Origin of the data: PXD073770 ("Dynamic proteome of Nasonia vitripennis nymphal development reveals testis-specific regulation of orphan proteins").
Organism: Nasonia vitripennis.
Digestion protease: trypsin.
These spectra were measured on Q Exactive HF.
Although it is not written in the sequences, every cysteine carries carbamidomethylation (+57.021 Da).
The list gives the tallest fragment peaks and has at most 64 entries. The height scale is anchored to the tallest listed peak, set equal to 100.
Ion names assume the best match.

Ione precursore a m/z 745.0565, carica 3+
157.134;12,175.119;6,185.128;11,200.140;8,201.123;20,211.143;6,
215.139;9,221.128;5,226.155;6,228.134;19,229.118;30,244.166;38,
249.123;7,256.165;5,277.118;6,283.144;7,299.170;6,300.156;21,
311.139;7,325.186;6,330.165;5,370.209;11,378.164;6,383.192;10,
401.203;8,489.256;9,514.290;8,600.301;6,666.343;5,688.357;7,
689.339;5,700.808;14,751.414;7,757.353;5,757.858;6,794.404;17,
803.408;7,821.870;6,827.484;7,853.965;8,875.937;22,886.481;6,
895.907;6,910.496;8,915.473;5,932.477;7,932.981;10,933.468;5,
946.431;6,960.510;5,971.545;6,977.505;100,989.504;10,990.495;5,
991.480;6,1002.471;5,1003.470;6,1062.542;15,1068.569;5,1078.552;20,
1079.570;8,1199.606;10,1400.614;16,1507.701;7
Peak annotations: y2 +PK at 244.166, y6 at 688.357, y8 +QV at 915.473, y9 +F at 1062.542, y10 +H at 1199.606, y10 2+ at 600.301, y14 2+ at 794.404, y15 2+ +Y at 875.937, y16 2+ +L at 932.477, y17 2+ +N at 989.504, b3 +AAL at 256.165, b4 +N at 370.209, y2-H2O at 226.155, int(ALN) at 299.170, y16 2+ 13C at 932.981
Peptide call: AALNLYTSSLHFQVSEVEPK - fairly high, 90%
Formula: C101H157N25O32 | Theoretical neutral mass: 2232.1426 Da | Backbone bonds with an ion: 9 of 19 | Protein match: N-terminal amino-acid N(alpha)-acetyltransferase NatA (A0A7M7QN92) | Position in protein: 141-160 | Organism: Nasonia vitripennis | Stretches of unproven order: A1-L3, T7-L10, Q13-V14, S15-E18, P19-K20